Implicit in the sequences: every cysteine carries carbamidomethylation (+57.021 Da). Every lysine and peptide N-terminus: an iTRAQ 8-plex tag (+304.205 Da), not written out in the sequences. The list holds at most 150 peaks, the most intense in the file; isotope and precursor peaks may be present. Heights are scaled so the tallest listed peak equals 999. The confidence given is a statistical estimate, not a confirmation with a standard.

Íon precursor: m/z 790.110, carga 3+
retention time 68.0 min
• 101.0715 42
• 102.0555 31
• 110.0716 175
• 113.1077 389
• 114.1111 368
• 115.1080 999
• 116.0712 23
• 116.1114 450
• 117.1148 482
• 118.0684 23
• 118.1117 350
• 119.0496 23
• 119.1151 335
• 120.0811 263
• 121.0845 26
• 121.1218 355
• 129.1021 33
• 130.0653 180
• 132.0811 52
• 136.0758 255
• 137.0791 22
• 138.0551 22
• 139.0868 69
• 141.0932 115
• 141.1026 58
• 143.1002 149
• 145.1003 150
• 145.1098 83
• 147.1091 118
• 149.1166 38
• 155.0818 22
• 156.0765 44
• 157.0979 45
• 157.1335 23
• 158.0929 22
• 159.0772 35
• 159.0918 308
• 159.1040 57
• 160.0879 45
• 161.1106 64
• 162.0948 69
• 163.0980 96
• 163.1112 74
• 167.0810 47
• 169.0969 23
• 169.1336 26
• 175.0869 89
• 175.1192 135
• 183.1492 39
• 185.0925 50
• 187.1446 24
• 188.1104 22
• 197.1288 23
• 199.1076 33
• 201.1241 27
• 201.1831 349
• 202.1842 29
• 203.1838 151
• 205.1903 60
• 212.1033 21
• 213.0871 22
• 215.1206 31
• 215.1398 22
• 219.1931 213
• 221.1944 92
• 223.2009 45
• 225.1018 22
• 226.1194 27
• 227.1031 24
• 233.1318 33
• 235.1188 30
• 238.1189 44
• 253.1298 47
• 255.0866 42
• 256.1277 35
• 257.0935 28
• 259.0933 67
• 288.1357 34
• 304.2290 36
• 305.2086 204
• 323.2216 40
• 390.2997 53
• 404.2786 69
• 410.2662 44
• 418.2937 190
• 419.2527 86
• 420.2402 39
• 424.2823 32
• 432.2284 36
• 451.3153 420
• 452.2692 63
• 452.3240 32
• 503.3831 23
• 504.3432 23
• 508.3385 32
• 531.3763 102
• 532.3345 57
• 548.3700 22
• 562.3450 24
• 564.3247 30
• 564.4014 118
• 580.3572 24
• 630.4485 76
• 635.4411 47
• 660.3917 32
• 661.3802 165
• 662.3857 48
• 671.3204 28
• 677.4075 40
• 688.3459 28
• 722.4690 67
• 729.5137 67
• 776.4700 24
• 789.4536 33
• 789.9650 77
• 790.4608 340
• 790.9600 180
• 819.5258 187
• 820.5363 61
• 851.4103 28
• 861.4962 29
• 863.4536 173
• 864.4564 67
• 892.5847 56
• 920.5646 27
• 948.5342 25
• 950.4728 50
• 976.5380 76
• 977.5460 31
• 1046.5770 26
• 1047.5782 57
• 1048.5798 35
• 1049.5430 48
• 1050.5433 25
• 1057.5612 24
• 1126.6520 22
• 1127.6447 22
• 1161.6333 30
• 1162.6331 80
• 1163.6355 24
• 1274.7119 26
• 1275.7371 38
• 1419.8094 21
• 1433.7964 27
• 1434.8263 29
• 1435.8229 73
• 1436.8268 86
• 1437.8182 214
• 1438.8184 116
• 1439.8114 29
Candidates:
- NLEW(ox)IAGGTWTPSALK - leaning
Annotated peaks: {"102.06": "imm. E", "113.11": "reporter", "114.11": "reporter", "115.11": "reporter", "116.11": "reporter", "117.11": "reporter", "118.11": "reporter", "119.12": "reporter", "121.12": "reporter", "159.09": "imm. W", "238.12": "int PSA-H2O", "256.13": "int PSA", "410.27": "y5++", "419.25": "b1+", "451.32": "y1+", "452.27": "y6-NH3++", "504.34": "a2+", "532.33": "b2+", "564.40": "y2+", "635.44": "y3+", "661.38": "b3+", "662.39": "b3+ isotope", "722.47": "y4+", "819.53": "y5+", "820.54": "y5+ isotope", "863.45": "b4+", "864.46": "b4+ isotope", "920.56": "y6+", "976.54": "b5+", "977.55": "b5+ isotope", "1047.58": "b6+", "1048.58": "b6+ isotope", "1161.63": "b8+"}

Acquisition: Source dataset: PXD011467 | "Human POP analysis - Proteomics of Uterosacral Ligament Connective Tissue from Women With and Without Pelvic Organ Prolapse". Organism(s): Homo sapiens. Sample details: material: uterosacral ligament connective tissue. Digestion: trypsin. Recorded on Q Exactive.